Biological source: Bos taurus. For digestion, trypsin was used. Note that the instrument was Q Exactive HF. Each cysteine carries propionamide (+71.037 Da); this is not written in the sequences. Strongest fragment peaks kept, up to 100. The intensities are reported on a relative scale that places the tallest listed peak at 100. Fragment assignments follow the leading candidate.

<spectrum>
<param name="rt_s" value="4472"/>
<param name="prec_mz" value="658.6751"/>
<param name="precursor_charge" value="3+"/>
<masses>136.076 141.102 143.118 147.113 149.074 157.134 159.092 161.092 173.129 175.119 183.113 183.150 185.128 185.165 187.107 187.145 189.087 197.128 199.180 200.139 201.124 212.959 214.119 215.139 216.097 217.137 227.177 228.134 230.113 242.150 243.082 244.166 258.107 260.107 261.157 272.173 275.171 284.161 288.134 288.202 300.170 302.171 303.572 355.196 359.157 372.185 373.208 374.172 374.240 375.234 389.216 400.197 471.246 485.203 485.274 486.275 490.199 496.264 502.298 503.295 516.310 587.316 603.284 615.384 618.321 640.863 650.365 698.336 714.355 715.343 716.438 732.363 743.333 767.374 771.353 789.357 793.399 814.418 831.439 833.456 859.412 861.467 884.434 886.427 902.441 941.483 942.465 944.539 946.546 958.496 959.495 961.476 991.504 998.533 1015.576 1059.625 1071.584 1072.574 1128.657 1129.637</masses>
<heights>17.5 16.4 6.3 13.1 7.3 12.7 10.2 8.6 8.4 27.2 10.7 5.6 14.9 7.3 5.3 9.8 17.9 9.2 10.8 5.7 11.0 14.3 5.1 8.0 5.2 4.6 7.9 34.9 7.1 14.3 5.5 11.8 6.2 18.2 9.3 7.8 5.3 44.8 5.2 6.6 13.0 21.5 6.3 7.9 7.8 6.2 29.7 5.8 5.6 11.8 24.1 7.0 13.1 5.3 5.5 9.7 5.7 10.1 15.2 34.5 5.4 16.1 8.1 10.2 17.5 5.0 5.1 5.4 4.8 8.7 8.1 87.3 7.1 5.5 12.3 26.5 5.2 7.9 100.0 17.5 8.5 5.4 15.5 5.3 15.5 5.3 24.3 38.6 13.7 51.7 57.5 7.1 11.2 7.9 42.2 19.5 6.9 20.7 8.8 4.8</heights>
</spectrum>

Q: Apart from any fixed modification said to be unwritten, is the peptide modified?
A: No, none.

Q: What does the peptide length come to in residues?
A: 16 residues.

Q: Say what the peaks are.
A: 175.119 (y1 +R) | 288.202 (y2 +L) | 375.234 (y3 +S) | 503.295 (y4 +Q) | 618.321 (y5 +D) | 732.363 (y6 +N) | 831.439 (y7 +V) | 959.495 (y8 +Q) | 1072.574 (y9 +L) | 300.170 (b2 +IW) | 789.357 (b6) | 902.441 (b7 +L) | 714.355 (y6-H2O) | 715.343 (y6-NH3) | 941.483 (y8-H2O) | 942.465 (y8-NH3) | 471.246 (y8-H2O^2) | 771.353 (b6-H2O) | 884.434 (b7-H2O) | 272.173 (a2) | 359.157 (int TQE) | 374.172 (int EML) | 486.275 (int MLLQ) | 490.199 (int TQEM) | 159.092 (imm(W))

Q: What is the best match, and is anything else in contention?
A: IWTQEMLLQVNDQSLR (prob. 99%)
Another precursor seems to contribute: TSIAIDTIINQK (2+), giving 147.113 (y1) | 189.087 (b2) | 275.171 (y2) | 302.171 (b3) | 373.208 (b4) | 389.216 (y3) | 502.298 (y4) | 615.384 (y5) | 944.539 (y8) | 1015.576 (y9) | 1128.657 (y10)